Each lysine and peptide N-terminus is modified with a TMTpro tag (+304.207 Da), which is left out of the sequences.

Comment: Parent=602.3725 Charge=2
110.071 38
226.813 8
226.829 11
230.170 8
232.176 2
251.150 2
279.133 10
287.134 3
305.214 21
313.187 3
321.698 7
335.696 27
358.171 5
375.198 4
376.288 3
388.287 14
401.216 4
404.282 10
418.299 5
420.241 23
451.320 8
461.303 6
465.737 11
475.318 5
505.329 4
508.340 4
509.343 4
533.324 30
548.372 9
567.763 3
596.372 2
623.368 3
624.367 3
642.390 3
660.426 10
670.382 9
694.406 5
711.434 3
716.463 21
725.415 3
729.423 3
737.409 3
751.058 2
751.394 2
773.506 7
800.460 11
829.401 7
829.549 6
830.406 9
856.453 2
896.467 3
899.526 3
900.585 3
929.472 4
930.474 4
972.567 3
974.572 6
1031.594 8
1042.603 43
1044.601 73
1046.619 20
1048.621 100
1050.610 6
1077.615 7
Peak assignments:
y2-NH3: 287.134
whole tag: 305.214
y3-NH3: 358.171
y3: 375.198
a1: 376.288
b1: 404.282
b2: 475.318
b4: 716.463
y6: 729.423
y7: 800.460
b5: 829.549
b6: 900.585
Putative IDs:
#1 VAQIIAER (high, 90%)
Modified residues: only the fixed ones | Formula: C47[13C]7H95N13[15N]2O15 | Monoisotopic mass: 1202.7308 Da | Bond coverage: 5 of 7 | Residues the ladder does not order: Q3-I4, E7-R8

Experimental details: The protease used was trypsin. MS instrument: Orbitrap Fusion Lumos.